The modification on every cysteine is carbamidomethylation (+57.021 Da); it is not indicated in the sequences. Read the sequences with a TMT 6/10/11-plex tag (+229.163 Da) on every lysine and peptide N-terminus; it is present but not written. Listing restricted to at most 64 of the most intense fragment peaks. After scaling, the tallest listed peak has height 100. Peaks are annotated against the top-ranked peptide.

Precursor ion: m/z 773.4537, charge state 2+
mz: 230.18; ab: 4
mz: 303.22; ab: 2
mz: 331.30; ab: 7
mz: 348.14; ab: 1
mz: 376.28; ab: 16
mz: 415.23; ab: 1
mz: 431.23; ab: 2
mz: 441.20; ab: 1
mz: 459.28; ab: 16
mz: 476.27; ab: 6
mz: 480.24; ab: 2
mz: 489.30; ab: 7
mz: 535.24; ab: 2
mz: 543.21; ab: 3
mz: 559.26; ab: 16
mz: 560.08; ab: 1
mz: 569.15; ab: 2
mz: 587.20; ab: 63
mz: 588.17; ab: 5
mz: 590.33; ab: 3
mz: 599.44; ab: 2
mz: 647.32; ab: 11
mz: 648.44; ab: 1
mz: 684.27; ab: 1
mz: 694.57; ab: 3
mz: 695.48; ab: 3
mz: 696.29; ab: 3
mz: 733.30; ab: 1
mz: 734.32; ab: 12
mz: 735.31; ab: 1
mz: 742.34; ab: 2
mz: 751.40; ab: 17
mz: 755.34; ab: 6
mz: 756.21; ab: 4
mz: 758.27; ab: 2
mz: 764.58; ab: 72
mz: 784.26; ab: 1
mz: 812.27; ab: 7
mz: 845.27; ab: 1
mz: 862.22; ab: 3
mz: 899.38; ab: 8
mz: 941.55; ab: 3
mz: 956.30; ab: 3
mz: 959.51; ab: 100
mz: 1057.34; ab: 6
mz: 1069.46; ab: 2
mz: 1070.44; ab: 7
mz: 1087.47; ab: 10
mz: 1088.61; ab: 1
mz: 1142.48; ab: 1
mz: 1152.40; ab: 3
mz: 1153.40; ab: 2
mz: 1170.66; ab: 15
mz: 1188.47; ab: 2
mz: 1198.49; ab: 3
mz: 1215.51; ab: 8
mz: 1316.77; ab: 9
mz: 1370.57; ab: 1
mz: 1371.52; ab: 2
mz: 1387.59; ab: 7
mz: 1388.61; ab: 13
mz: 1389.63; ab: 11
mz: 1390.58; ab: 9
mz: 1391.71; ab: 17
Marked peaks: y7 at 959.51, precursor-H2O++ at 764.58, b3 at 587.20, b2 at 459.28, a3 at 559.26, y1 at 376.28, b9 at 1170.66, y5 at 734.32, y4 at 647.32, y8 at 1087.47, y9 at 1215.51, b6 at 899.38, b5 at 812.27, b1 at 331.30, y8-NH3 at 1070.44, y2 at 489.30, b8 at 1057.34, b3 M+1 at 588.17, y7-H2O at 941.55, y9-NH3 at 1198.49, y3 at 590.33, b7 at 956.30, b9-H2O at 1152.40, y7++ at 480.24, y8-H2O++ at 535.24, y8 M+1 at 1088.61, y4 M+1 at 648.44, y5 M+1 at 735.31
Proposed sequence: TQQPQSGTLK
Confidence: 0.99
Modifications: only the fixed ones
Calculated monoisotopic mass: 1544.8928 Da
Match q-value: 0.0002

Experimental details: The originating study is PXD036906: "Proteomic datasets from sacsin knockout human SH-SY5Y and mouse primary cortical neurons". Source organism: Mus musculus. Digestion enzyme: trypsin. Ions fragmented via CID. MS2 resolution: low (0.5 m/z tolerance).